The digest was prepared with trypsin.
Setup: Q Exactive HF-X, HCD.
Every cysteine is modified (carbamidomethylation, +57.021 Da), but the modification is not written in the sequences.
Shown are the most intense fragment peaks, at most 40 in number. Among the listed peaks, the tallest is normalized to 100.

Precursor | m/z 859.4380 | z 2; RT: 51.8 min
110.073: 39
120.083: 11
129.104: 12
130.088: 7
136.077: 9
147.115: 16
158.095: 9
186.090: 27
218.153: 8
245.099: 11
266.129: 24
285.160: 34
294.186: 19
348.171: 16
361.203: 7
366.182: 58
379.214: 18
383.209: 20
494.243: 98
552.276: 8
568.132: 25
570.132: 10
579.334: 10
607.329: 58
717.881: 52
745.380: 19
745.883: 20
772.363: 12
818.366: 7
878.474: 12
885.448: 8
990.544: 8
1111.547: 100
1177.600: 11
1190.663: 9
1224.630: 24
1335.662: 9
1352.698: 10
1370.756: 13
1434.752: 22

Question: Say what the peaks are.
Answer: {"147.115": "y_1 +K", "294.186": "y_2 +F", "552.276": "y_4 +EE", "772.363": "y_6 +GY", "885.448": "y_7 +L", "1111.547": "y_9 +PE", "1224.630": "y_10 +I", "1352.698": "y_11 +Q", "745.380": "y_12^2+ +H", "366.182": "b_3 +DLH", "494.243": "b_4 +Q", "607.329": "b_5 +I", "129.104": "y_1-H2O", "130.088": "y_1-NH3", "1335.662": "y_11-NH3", "348.171": "b_3-H2O", "579.334": "a_5", "266.129": "internal HQ", "379.214": "internal LHQ", "110.073": "immonium H", "120.083": "immonium F", "136.077": "immonium Y", "745.883": "y_12^2+ 13C"}

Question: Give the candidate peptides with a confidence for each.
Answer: DLHQIPELGYEEFK (confidence 99%)
Likely also present: NAVPM[Oxidation]SIMEQTVAIAK (2+, m/z 859.96): b_2 186.090, y_2 218.153, b_3 285.160, y_9 990.544, y_11 1190.663, y_13 1434.752